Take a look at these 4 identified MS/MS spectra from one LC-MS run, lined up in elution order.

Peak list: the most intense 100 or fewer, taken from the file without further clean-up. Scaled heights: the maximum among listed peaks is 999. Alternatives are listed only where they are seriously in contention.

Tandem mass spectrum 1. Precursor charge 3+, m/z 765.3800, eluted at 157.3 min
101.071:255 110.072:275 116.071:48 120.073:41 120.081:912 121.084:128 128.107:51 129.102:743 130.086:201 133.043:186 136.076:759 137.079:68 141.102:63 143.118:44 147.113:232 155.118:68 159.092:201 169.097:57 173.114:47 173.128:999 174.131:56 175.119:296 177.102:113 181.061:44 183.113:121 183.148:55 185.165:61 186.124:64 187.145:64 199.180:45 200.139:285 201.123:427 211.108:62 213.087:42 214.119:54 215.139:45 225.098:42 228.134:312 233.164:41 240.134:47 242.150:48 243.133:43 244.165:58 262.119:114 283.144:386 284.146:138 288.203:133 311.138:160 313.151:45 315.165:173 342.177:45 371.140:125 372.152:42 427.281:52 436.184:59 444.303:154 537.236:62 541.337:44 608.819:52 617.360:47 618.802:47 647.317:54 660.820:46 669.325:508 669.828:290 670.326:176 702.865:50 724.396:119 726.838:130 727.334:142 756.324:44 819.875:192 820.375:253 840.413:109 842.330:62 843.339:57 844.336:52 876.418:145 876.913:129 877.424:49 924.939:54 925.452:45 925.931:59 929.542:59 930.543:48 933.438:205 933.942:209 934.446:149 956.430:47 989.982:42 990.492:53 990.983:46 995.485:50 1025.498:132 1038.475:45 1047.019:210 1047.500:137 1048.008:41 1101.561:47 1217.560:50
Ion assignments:
- y1 +R, 175.12
- y2 +L, 288.20
- y3 +R, 444.30
- y10^2, 618.80
- y11^2 +T, 669.33
- y12^2 +D, 726.84
- y13^2 +W, 819.88
- y14^2 +L, 876.42
- y15^2 +N, 933.44
- y16^2 +L, 989.98
- b2 +TV, 201.12
- b3 +N, 315.17
- y3-NH3, 427.28
- b2-H2O, 183.11
- a2, 173.13
- int NLN, 342.18
- immonium Q, 101.07
- immonium Y, 136.08
- immonium W, 159.09
- immonium Y+i, 137.08
- a2+i, 174.13
- y11^2+i, 669.83
- y11^2+2i, 670.33
- y12^2+i, 727.33
- y13^2+i, 820.38
- y14^2+i, 876.91
- y15^2+i, 933.94
- y15^2+2i, 934.45
- y16^2+i, 990.49
Best match: TVNLNLWDTAGQEEYDRLR as its M+1 isotope
Probability correct: 0.90

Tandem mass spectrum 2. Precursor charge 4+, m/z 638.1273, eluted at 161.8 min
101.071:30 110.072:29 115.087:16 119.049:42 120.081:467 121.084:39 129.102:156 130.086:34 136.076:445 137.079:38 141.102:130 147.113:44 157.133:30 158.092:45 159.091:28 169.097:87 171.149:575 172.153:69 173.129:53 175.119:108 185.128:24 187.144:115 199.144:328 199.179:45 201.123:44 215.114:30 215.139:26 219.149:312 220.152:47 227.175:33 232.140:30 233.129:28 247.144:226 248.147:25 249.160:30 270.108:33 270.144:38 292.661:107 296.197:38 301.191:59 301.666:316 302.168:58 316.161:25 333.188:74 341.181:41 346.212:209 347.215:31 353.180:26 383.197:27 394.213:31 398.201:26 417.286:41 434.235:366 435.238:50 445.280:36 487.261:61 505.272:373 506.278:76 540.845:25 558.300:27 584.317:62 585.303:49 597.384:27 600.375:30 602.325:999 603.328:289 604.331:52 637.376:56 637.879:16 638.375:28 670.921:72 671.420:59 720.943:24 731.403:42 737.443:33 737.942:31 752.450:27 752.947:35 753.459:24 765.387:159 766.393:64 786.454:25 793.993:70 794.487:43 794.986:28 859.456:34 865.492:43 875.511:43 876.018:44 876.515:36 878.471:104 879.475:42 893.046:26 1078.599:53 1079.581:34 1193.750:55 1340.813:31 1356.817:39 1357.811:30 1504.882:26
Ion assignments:
- y1 +R, 175.12
- y2 +G, 232.14
- y3 +T, 333.19
- y4 +T, 434.24
- y5 +A, 505.27
- y6 +P, 602.33
- y6^2, 301.67
- y7 +Y, 765.39
- y7^2, 383.20
- y8 +L, 878.47
- b2 +VV, 199.14
- b3 +F, 346.21
- b4 +V, 445.28
- y1-NH3, 158.09
- y2-NH3, 215.11
- y3-NH3, 316.16
- y5-H2O, 487.26
- y6-H2O, 584.32
- y6-NH3, 585.30
- y6-H2O^2, 292.66
- b12-H2O, 1340.81
- a2, 171.15
- a4, 417.29
- int PA-CO, 141.10
- int PA, 169.10
- int LS-CO, 173.13
- int IL-CO, 199.18
- int LS, 201.12
- int VF-CO, 219.15
- int IL, 227.18
- int VF, 247.14
- int GPD, 270.11
- int PAT, 270.14
- int PDK, 341.18
- int FVF, 394.21
- int GPDK, 398.20
- immonium F, 120.08
- immonium Y, 136.08
- immonium F+i, 121.08
- immonium Y+i, 137.08
- a2+i, 172.15
- int VF-CO+i, 220.15
- int VF+i, 248.15
- y6^2+i, 302.17
- b3+i, 347.22
- y4+i, 435.24
- y5+i, 506.28
- y6+i, 603.33
- y6+2i, 604.33
- y7+i, 766.39
- y8+i, 879.48
Best match: VVFVFGPDKKLKLSILYPATTGR
Probability correct: 0.99

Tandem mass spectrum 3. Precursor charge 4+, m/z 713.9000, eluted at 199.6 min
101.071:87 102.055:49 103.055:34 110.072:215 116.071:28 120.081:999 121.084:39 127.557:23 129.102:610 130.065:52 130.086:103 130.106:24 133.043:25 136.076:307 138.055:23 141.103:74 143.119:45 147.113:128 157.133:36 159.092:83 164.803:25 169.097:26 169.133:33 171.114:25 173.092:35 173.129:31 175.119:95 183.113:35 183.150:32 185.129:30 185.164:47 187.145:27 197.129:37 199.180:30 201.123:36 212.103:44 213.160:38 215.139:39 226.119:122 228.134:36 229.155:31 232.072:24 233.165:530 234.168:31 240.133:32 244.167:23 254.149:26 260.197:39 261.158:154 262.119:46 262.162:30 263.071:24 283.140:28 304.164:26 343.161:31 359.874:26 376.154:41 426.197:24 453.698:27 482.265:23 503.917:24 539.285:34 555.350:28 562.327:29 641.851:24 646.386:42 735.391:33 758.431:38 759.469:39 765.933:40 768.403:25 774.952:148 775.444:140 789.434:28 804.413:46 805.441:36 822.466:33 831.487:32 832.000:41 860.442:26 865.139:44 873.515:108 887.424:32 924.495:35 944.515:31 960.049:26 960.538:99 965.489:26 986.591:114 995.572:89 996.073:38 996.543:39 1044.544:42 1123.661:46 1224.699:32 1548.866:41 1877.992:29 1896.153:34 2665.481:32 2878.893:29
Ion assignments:
- y1 +K, 147.11
- y2 +L, 260.20
- y6, 646.39
- y7 +L, 759.47
- y8 +N, 873.52
- y9 +L, 986.59
- y10 +H, 1123.66
- y10^2, 562.33
- y11 +T, 1224.70
- y14 +PNL, 1548.87
- y14^2, 774.95
- y15^2 +L, 831.49
- y17^2 +EK, 960.05
- y18^2 +A, 995.57
- b2 +IF, 261.16
- b24^3, 865.14
- y1-H2O, 129.10
- y1-NH3, 130.09
- y14-H2O^2, 765.93
- y15-H2O^2, 822.47
- a2, 233.17
- int GL-CO, 143.12
- int LA-CO, 157.13
- int GL, 171.11
- int LS-CO, 173.13
- int LS-H2O, 183.11
- int LA, 185.13
- int LT-CO, 187.15
- int LT-H2O, 197.13
- int LS, 201.12
- int PN, 212.10
- int LT, 215.14
- int NL, 228.13
- int FGG, 262.12
- int GGLD, 343.16
- int LDM[+15.9949], 376.15
- immonium E, 102.06
- immonium H, 110.07
- immonium F, 120.08
- immonium F+i, 121.08
- y1-H2O+i, 130.11
- a2+i, 234.17
- b2+i, 262.16
- y18^2+i, 996.07
Best match: IFGGLDM[+15.9949]LAEKLPNLTHLNLSGNKLK
Probability correct: 0.99

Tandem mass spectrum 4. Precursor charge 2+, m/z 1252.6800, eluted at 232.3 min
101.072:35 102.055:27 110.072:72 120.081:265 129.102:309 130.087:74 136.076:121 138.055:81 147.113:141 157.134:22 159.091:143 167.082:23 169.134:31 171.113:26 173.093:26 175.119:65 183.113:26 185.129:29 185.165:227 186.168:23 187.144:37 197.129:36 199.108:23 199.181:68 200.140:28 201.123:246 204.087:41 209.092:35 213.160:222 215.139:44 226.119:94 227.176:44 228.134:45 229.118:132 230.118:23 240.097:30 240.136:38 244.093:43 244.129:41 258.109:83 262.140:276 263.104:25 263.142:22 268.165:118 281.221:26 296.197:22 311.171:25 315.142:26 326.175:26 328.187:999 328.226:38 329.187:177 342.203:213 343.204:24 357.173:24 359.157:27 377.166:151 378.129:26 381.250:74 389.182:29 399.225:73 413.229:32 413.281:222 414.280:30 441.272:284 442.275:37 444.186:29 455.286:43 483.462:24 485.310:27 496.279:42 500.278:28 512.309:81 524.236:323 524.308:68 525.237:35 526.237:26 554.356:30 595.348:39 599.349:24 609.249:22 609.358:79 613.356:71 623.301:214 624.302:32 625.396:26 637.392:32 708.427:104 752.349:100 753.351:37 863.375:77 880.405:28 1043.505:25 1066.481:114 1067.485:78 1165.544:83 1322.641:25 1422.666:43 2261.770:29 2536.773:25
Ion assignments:
- y1 +K, 147.11
- y2 +D, 262.14
- y3 +D, 377.17
- y4 +F, 524.24
- y5 +V, 623.30
- y6 +E, 752.35
- y7 +Q, 880.41
- y8 +W, 1066.48
- y9 +V, 1165.54
- b2 +VL, 213.16
- b3 +D, 328.19
- b4 +I, 441.27
- b5 +I, 554.36
- b6 +A, 625.40
- b12^2, 613.36
- y1-H2O, 129.10
- y1-NH3, 130.09
- y2-H2O, 244.13
- y3-H2O, 359.16
- y7-NH3, 863.38
- b7-H2O, 708.43
- a2, 185.17
- int IA-CO, 157.13
- int AT, 173.09
- int SI-H2O, 183.11
- int IA, 185.13
- int TI-CO, 187.14
- int TI-H2O, 197.13
- int II-CO, 199.18
- int IN-CO, 200.14
- int SI, 201.12
- int TI, 215.14
- int II, 227.18
- int IN, 228.13
- int LD, 229.12
- int QE-H2O, 240.10
- int QE, 258.11
- int FD, 263.10
- int LDI, 342.20
- int FDD, 378.13
- int WQE, 444.19
- int LDII, 455.29
- immonium Q, 101.07
- immonium E, 102.06
- immonium F, 120.08
- immonium W, 159.09
- a2+i, 186.17
- y2+i, 263.14
- b3+i, 329.19
- int LDI+i, 343.20
- b4+i, 442.28
- y4+i, 525.24
- y5+i, 624.30
- y6+i, 753.35
- y8+i, 1067.49
Best match: VLDIIATINKGSIVWQEVFDDK as its M+1 isotope
Probability correct: 0.90

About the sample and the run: The sample originates from Homo sapiens. Sample conditions: material: primary fibroblasts; treatment: interleukin 1-beta; extract: cytoplasmic fraction; method: Q Exactive, data-dependent, label-free. Protease used: trypsin. MS2 fragmentation method: HCD.